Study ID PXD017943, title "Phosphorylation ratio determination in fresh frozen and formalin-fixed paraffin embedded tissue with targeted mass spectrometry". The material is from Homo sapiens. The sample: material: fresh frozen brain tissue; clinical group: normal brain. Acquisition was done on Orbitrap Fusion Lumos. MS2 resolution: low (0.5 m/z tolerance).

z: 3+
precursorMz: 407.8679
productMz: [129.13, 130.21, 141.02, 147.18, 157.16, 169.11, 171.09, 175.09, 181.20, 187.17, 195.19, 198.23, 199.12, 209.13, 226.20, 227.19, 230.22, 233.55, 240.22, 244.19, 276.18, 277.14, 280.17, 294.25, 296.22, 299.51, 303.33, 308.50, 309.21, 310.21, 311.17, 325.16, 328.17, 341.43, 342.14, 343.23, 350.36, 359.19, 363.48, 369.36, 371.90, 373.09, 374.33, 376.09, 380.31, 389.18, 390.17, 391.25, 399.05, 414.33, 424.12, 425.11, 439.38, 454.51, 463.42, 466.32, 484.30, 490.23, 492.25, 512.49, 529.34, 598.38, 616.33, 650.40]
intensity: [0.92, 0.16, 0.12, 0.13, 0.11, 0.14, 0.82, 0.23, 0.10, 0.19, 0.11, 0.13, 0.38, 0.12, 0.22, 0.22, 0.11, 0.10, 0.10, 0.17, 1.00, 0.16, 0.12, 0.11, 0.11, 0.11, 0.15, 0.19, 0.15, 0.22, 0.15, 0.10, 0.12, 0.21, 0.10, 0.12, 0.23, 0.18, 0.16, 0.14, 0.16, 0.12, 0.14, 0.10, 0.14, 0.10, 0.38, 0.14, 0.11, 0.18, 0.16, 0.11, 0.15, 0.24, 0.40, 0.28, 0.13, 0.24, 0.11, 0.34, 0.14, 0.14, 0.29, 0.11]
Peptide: VVPET(ph)PKDTR (prob. 99%)
Elemental formula: C49H85N14O20P
Explained intensity: 28%
Bonds covered: 5 of 9
Protein's organism: Homo sapiens
Order not fixed by the main ion series: E4-T5, P6-D8
Annotation:
ion	m/z
a2	171.09
y1	175.09
b2	199.12
y2	276.18
b3	296.22
y8-H3PO4++ or y7++	463.42
y8++	512.49
y5	616.33